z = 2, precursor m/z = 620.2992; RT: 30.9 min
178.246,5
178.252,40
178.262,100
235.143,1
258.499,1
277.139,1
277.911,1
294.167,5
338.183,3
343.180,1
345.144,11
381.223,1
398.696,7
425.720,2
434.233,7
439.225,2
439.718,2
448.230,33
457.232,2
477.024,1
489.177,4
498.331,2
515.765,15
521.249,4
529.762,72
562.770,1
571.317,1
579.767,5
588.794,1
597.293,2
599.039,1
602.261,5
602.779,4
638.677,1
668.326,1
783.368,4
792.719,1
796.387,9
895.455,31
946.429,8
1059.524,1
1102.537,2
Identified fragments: 277.139 is b2-NH3+, 294.167 is b2+, 345.144 is y2+, 398.696 is b6++, 439.718 is b7-NH3++, 448.230 is b7++, 457.232 is b3+, 521.249 is b8-NH3++, 529.762 is b8++, 668.326 is b5+, 783.368 is y6+, 796.387 is b6+, 895.455 is b7+, 946.429 is y7+, 1102.537 is y8+
Proposed sequence: HRYPNQVYY (confidence 0.99)
Modified residues: none
Precursor mass error: +0.5 ppm
From protein: Major prion protein (PRNP, P04156)
Species: Homo sapiens
Neutral mass: 1238.584 Da
Order not fixed by the main ion series: P4-N5

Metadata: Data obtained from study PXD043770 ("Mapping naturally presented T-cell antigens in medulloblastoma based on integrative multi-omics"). Origin (species): Homo sapiens. Experimental condition: material: brain tumor tissue; clinical group: medulloblastoma; extract: HLA class I immunoprecipitation (W6/32). The samples were not digested with a protease. Acquired on Orbitrap Fusion Lumos with CID.